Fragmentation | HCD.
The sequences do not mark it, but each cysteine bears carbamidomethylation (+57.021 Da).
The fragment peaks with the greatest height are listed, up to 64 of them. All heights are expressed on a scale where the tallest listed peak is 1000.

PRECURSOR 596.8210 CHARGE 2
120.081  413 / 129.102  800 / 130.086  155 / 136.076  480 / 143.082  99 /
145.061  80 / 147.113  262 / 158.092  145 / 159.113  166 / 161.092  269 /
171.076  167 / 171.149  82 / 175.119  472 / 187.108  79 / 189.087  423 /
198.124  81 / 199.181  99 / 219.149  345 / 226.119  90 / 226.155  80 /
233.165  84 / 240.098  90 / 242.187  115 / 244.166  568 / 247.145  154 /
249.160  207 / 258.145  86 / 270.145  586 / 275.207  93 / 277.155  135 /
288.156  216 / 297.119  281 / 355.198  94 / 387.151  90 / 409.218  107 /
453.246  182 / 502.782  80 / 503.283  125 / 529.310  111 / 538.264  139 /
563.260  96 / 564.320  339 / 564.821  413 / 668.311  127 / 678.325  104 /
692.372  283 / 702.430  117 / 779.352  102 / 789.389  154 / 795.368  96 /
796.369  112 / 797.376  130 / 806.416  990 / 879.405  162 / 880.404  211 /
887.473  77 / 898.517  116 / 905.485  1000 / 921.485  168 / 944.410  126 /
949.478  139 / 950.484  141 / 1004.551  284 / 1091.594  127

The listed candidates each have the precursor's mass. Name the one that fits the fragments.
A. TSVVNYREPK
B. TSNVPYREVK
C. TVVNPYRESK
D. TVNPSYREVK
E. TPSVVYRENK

A, sequence TSVVNYREPK. Counting the matched b and y ions gives 13 for A, 5 for B, 2 for C, 2 for D and 2 for E.

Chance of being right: 0.99
Peak assignments:
y7: 905.485
y6: 806.416
y1-H2O: 129.102
b3-H2O: 270.145
y2: 244.166
immonium Y: 136.076
b2: 189.087
y8: 1004.551
y5: 692.372
a2: 161.092
y1: 147.113
b3: 288.156
y7++: 453.246
a8: 921.485
b2-H2O: 171.076
int SV-CO: 159.113
y1-NH3: 130.086
y6-NH3: 789.389
b8 isotope: 950.484
b8: 949.478
y9: 1091.594
y4: 529.310
int NYRE: 563.260
y3-H2O: 355.198
y2-H2O: 226.155
y8++: 502.782
int SV: 187.108
y7-H2O: 887.473